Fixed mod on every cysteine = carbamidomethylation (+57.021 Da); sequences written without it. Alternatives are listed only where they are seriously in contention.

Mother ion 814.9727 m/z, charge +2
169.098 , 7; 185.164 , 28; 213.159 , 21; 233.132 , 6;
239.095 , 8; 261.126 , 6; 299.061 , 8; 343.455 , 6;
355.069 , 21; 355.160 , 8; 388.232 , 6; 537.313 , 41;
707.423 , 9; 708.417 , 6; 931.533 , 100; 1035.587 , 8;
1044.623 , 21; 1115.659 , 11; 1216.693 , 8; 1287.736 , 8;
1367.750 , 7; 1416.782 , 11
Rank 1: LVEATALPVYALGGVR
Conf.: probable
Modifications: none | Theoretical neutral mass: 1627.9297 Da | Mass error: +0.7 ppm | Bond coverage: 7 of 15 | Source protein: Thiamine monophosphate synthase TenI (CCNA_03862, A0A0H3CDD5) | Position in protein: 168-183 | Taxon: Caulobacter vibrioides | Order not shown by the fragments: L1-V2, P8-L12, G13-R16
Fragment assignments: a2 at 185.164, b2 at 213.159, y4 at 388.232, y9 at 931.533, y10 at 1044.623, y11 at 1115.659, y12 at 1216.693, y13 at 1287.736, y14 at 1416.782

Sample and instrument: Sampled organism(s): Caulobacter vibrioides. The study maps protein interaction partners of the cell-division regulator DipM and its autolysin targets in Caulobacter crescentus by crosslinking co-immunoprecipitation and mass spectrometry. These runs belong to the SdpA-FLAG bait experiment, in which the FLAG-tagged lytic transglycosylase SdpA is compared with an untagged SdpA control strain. Experimental condition: strain: NA1000 derivative; material: cells; extract: anti-FLAG co-immunoprecipitation after formaldehyde crosslinking. Protease for the digest: trypsin. Spectra were recorded on Q Exactive Plus using HCD fragmentation.